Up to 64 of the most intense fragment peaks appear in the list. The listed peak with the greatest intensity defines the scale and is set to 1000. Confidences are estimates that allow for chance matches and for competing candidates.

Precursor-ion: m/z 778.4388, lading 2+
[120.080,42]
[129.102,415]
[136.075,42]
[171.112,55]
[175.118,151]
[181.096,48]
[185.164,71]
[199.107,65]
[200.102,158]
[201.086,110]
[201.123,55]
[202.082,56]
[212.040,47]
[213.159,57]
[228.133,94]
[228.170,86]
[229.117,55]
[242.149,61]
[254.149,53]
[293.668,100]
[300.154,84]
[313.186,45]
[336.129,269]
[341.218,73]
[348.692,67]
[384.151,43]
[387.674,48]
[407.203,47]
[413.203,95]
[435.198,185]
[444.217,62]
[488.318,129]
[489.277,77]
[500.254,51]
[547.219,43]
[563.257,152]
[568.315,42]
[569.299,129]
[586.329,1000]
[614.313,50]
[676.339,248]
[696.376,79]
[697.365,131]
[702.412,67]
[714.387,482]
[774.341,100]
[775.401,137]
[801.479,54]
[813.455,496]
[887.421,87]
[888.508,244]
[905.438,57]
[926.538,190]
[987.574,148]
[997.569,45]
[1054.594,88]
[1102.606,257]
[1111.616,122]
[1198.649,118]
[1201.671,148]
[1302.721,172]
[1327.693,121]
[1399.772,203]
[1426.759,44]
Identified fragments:
y1 +R 175.118
y4 +LTV 488.318
y6 +VD 702.412
y7 +V 801.479
y8 +S 888.508
y9 +V 987.574
y10 +D 1102.606
y11 +V 1201.671
y12 +T 1302.721
y13 +P 1399.772
b2 +[Carbamidomethyl]-VP 254.149
a1 129.102
internal PTVD 413.203
Best match: [Carbamidomethyl]-VPTVDVSVVDLTVR
Confidence: probable, 85%
Also possible: none of these - outside chance, 15%
Molecular formula: C68H118N18O23
Precursor error: +0.9 ppm
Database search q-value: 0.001
Residues whose order the peaks leave open: V9-D10, L11-V13

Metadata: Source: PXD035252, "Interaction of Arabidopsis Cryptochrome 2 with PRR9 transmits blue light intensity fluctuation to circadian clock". Origin (species): Arabidopsis thaliana. Experimental condition: genotype: PRR9:PRR9-GFP transgenic; material: seedlings; treatment: blue light 40 µmol m-2 s-1; time: 5 h blue light from ZT0 (ZT5); medium: MS medium with 3% sucrose; extract: GFP-Trap immunoprecipitation of PRR9-GFP, on-bead trypsin digest. The peptides come from proteins digested with trypsin. Acquired on Orbitrap Fusion Lumos with HCD.